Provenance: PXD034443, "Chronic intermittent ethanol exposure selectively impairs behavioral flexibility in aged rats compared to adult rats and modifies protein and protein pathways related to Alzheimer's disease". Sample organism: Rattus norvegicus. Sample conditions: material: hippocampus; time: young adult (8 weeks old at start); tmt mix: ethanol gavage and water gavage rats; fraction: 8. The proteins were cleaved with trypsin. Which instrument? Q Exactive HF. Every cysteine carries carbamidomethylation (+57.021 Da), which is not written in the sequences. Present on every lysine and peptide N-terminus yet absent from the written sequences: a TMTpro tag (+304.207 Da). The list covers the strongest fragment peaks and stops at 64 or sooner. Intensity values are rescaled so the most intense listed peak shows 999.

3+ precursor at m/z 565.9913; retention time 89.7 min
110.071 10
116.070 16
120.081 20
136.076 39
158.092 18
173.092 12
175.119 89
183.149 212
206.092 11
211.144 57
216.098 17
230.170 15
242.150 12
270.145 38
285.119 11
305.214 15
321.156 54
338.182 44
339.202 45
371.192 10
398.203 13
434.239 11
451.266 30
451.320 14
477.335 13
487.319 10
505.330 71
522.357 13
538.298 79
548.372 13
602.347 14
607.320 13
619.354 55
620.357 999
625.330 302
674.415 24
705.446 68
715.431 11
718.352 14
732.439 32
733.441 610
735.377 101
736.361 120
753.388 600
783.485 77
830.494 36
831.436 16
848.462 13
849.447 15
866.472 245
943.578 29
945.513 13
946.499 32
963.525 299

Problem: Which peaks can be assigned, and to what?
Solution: 175.119 [y1], 338.182 [y2], 451.266 [y3], 538.298 [y4], 625.330 [y5], 753.388 [y6], 866.472 [y7], 963.525 [y8], 505.330 [b2], 620.357 [b3], 733.441 [b4], 830.494 [b5], 943.578 [b6], 158.092 [y1-NH3], 321.156 [y2-NH3], 434.239 [y3-NH3], 607.320 [y5-H2O], 735.377 [y6-H2O], 736.361 [y6-NH3], 848.462 [y7-H2O], 849.447 [y7-NH3], 945.513 [y8-H2O], 946.499 [y8-NH3], 487.319 [b2-H2O], 602.347 [b3-H2O], 715.431 [b4-H2O], 477.335 [a2], 705.446 [a4], 183.149 [int LP-CO], 211.144 [int LP], 216.098 [int QS], 242.150 [int IQ], 339.202 [int PIQ], 136.076 [imm Y], 305.214 [whole tag]

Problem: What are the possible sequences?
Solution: SIDLPIQSSLYR (secure)

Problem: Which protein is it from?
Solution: Heat shock 70 kDa protein 4L (Hspa4l, F7F2F3), residues 758 to 769.

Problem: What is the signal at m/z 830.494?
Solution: Assignment for m/z 830.494: b5, i.e. the first 5 residues (SIDLP), charge 1+.

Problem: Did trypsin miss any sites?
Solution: No missed cleavages.